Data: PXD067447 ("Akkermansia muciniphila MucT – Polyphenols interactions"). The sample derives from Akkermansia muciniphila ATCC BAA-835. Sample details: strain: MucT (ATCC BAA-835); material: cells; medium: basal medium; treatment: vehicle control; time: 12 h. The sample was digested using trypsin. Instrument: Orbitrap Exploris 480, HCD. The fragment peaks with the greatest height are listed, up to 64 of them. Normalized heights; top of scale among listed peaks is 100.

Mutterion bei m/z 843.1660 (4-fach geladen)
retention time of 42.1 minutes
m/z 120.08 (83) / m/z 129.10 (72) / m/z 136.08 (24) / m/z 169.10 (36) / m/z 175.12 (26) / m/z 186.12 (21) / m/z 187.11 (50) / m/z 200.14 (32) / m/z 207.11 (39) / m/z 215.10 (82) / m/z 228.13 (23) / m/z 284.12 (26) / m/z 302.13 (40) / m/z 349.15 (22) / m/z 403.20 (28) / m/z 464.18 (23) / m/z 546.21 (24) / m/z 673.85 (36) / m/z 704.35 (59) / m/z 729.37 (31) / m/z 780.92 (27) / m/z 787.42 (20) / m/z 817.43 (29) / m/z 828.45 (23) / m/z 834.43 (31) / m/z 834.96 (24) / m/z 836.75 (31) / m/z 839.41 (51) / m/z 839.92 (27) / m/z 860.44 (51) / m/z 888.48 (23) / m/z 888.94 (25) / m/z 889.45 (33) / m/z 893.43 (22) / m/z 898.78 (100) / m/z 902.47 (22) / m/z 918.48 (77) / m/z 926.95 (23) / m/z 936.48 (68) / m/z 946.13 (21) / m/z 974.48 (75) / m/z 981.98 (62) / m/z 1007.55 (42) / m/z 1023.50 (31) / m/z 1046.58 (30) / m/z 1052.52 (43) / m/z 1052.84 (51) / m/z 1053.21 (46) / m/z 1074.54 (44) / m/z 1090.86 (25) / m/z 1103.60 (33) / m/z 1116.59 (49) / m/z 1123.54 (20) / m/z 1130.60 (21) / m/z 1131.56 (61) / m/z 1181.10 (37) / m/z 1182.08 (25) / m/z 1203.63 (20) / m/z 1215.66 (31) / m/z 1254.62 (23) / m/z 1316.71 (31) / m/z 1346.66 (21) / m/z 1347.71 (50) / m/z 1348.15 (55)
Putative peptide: VDSFNIDAFVNGKWVCIDNEGKTIGNQVMR (prob. 99%)
Modifications: none | Chemical formula: C147H229N41O46S2 | Calculated monoisotopic mass: 3368.6282 Da | Precursor error: +2.0 ppm | Share of listed intensity explained: 61% | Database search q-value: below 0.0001
Labelled peaks: 120.08 (imm(F)); 175.12 (y1); 186.12 (int GK); 187.11 (a2); 200.14 (int NI-CO); 215.10 (b2); 228.13 (int NI); 284.12 (b3-H2O); 302.13 (b3); 349.15 (int SFN); 464.18 (int DSFN); 546.21 (b5-NH3); 673.85 (y12^2+); 704.35 (y6); 817.43 (y7); 836.75 (y22^3+); 839.41 (y15^2+); 860.44 (y23^3+); 888.94 (y16^2+); 889.45 (b24^3+); 898.78 (y24^3+); 918.48 (y8); 936.48 (y25^3+); 974.48 (y26^3+); 981.98 (y17^2+); 1023.50 (y27^3+); 1046.58 (y9); 1052.52 (y28^3+); 1074.54 (y19^2+); 1090.86 (y29^3+); 1103.60 (y10); 1131.56 (y20^2+); 1181.10 (y21^2+); 1254.62 (y22^2+)
Likely co-fragmented peptide: ISGLTVDLTLEVGQGGK [z=2] - 888.48 (y9); 1116.59 (y11); 1215.66 (y12); 1316.71 (y13)